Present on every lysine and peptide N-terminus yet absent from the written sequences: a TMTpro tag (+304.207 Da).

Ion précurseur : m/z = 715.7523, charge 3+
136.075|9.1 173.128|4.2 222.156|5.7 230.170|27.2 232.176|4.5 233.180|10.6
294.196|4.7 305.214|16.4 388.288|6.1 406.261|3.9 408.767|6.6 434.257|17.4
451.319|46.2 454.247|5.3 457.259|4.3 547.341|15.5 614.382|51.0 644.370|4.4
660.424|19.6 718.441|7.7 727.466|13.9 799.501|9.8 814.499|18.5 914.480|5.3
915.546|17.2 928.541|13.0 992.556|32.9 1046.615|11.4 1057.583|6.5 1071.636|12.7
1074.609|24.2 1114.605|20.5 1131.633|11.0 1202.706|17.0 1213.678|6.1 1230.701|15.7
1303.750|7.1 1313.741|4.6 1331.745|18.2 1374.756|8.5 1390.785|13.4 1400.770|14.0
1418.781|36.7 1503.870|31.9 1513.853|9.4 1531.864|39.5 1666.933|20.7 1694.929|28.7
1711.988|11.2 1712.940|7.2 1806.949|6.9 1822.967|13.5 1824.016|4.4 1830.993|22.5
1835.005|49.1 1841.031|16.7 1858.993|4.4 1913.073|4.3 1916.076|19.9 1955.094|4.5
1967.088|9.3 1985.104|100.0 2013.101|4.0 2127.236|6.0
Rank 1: ELIREEGVTSLYK (confident)
Calculated monoisotopic mass: 2144.2338 Da; Precursor error: +0.6 ppm; Bonds covered: 11 of 12; Protein: Mitochondrial carnitine/acylcarnitine carrier protein (Slc25a20, Q9Z2Z6); Measured neutral mass: 2144.235 Da; Residues whose order the peaks leave open: none
Matched peaks: y1 +K (451.319); y2 +Y (614.382); y3 +L (727.466); y4 +S (814.499); y5 +T (915.546); y7 +GV (1071.636); y12 (1711.988); b1 +E (434.257); b2 +L (547.341); b3 +I (660.424); b4²⁺ +R (408.767); b6 +EE (1074.609); b7 +G (1131.633); b8 +V (1230.701); b9 +T (1331.745); b10 +S (1418.781); b11 +L (1531.864); b12 +Y (1694.929); b4-NH3 (799.501); b5-NH3 (928.541); b6-NH3 (1057.583); b7-NH3 (1114.605); b8-NH3 (1213.678); b9-H2O (1313.741); b10-H2O (1400.770); b11-H2O (1513.853); a1 (406.261); a6 (1046.615); a8 (1202.706); a9 (1303.750); a10 (1390.785); a11 (1503.870); a12 (1666.933); immonium Y (136.075); cleaved tag (305.214)

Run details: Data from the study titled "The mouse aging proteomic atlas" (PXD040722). The specimen is from Mus musculus. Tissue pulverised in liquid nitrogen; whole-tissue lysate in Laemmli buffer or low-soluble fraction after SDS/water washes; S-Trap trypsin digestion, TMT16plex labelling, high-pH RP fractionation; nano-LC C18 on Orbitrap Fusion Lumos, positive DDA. Conditions of this sample: strain: C57BL/6J; genotype: wild type; mixed in run: ages 6, 15, 24 and 30 months. Digestion: trypsin. Measured on Orbitrap Fusion Lumos.